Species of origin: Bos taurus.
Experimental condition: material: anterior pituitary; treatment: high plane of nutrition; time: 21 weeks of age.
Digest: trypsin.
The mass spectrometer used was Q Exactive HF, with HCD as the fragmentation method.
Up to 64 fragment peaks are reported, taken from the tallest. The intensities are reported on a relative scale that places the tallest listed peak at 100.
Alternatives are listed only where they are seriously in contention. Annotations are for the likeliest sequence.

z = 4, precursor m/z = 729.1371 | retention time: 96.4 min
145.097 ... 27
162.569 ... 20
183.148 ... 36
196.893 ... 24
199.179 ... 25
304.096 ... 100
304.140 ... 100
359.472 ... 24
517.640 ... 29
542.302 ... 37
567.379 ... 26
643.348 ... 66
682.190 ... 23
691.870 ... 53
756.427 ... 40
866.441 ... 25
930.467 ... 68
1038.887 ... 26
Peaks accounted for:
ion	m/z
y(5)	542.302
y(6) +T	643.348
y(7) +L	756.427
b(8)	930.467
Suggested sequence: YRIPADVDPLAITSSLSSDGVLTVNGPR (prob. 0.60)
Measured neutral mass: 2912.519 Da